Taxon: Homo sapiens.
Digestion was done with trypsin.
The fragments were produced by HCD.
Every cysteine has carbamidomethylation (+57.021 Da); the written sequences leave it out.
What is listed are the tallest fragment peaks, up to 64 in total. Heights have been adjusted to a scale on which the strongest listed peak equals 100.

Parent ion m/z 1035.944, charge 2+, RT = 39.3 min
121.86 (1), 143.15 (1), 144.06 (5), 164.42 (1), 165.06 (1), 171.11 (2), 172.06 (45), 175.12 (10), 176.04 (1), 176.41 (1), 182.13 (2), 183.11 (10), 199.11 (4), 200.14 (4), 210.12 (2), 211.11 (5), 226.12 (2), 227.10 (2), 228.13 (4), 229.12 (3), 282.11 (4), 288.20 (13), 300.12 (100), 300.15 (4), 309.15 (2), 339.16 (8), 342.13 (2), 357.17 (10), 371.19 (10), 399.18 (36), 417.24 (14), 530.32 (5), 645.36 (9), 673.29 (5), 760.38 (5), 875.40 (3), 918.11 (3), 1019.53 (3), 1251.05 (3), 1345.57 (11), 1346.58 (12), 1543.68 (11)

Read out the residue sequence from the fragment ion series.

With m/z 1035.944 and charge 2+, the precursor has a neutral mass of 2069.873 Da.

y series | from C-terminus | start H2O + H+ (19.018):
y1 175.12: +156.10 = R
y2 288.20: +113.08 = L/I
y3 417.24: +129.04 = E
y4 530.32: +113.08 = L/I
y5 645.36: +115.04 = D
y6 760.38: +115.02 = D
y7 875.40: +115.02 = D
y 1345.57: +470.17 = an open gap
y 1543.68: +198.11 = perhaps P + T (order unknown)
Step from the final y ion to the whole peptide (MH+): 527.20 = an open gap

Beginning at a proton (1.007), read the b ions from the N-terminus:
b 172.06: +171.05 = perhaps G + N (order unknown)
b 300.12: +128.06 = Q
b 399.18: +99.06 = V

b 399.18 plus y 1543.68 differs from the neutral mass plus two protons by 129.03 = E

Combined: [171.05]QVE[198.11][470.17]DDDLELR. These steps give only the mass of each gap. I and L are not distinguished.

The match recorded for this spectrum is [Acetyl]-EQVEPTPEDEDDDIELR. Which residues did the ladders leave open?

Gap 171.05 -> [Acetyl]-E (171.053)
Gap 198.11 -> PT (198.100)
Gap 470.17 -> PEDE (470.165)
The peptide's calculated mass is 2069.891 Da.

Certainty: high
Fragment annotation: 144.06 a_1, 171.11 int(PT-CO), 172.06 b_1, 175.12 y_1, 199.11 int(PT), 200.14 int(QV-CO), 211.11 int(VE-H2O), 227.10 int(EP), 228.13 int(QV), 229.12 int(VE), 282.11 b_2-H2O, 288.20 y_2, 300.12 b_2, 339.16 int(QVE-H2O), 342.13 int(PED), 357.17 int(QVE), 371.19 a_3, 399.18 b_3, 417.24 y_3, 530.32 y_4, 645.36 y_5, 673.29 y_11++, 760.38 y_6, 875.40 y_7, 1345.57 y_11, 1346.58 y_11 M+1, 1543.68 y_13